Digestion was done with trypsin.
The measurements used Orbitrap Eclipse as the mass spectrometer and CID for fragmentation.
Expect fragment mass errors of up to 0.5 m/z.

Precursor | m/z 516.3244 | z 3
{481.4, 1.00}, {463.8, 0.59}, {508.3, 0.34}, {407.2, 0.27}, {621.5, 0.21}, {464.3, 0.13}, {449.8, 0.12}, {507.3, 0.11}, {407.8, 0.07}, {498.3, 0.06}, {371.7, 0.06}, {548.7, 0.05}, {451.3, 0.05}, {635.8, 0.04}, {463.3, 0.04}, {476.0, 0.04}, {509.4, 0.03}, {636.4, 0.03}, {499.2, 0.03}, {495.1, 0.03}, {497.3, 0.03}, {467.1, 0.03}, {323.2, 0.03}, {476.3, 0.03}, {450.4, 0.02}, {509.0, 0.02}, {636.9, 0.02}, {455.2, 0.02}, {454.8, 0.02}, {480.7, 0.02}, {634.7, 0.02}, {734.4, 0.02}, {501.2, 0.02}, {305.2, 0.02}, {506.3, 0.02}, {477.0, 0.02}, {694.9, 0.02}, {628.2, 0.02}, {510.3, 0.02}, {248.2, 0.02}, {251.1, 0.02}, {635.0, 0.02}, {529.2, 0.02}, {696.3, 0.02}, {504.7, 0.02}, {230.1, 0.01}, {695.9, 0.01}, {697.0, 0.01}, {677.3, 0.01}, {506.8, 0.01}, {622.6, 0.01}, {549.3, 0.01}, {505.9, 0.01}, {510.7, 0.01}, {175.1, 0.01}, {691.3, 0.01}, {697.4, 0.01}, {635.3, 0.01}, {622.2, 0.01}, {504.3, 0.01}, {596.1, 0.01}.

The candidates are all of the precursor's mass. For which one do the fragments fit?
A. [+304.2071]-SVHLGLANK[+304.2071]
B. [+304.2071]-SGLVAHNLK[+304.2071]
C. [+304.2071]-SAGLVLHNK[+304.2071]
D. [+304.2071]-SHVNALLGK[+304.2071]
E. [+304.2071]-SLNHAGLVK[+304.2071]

Answer D: [+304.2071]-SHVNALLGK[+304.2071]. The b and y ions that match come to 6 for A, 2 for B, 3 for C, 11 for D and 3 for E.

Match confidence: firm
Labelled peaks: b6++ at 463.8; y2 at 508.3; b5++ at 407.2; y3 at 621.5; b4++ at 371.7; y1 at 451.3; y4 at 734.4